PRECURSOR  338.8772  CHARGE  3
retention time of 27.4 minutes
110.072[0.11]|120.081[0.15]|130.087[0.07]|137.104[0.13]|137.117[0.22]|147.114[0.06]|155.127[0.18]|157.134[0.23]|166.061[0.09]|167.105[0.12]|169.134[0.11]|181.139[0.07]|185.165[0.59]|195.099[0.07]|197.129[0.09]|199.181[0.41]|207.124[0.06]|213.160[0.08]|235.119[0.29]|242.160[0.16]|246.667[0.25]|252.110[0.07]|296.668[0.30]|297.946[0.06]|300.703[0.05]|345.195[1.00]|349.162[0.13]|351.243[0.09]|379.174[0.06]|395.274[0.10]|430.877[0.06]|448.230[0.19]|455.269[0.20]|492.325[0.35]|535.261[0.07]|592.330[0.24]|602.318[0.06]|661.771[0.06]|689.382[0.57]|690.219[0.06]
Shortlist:
  IIVPHNVSK[Label:13C(6)15N(2)] (confidence 0.99)
Molecular formula: C40[13C]6H79N11[15N]2O12
Calculated mass: 1013.6113 Da
Share of listed intensity explained: 70%
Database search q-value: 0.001
Species: Homo sapiens
Observed mass: 1013.610 Da
Residues the ladder does not order: I1-V3, N6-V7
Fragment ions: 155.127: y1, 242.160: y2, 455.269: y4, 592.330: y5, 296.668: y5 2+, 689.382: y6, 345.195: y6 2+, 137.117: y1-H2O, 199.181: a2, 169.134: int. VP-CO, 185.165: int. IV-CO, 197.129: int. VP, 207.124: int. PH-CO, 213.160: int. IV, 235.119: int. PH, 252.110: int. HN, 349.162: int. PHN, 448.230: int. VPHN, 535.261: int. PHNVS, 110.072: imm H

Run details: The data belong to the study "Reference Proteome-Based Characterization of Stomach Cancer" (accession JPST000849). Material from Homo sapiens was analysed. Recorded for this sample: strain: MKN-45; material: cells; health: stomach cancer; fraction: fraction 7. Digestion: trypsin. How were the spectra acquired? On Q Exactive, using HCD.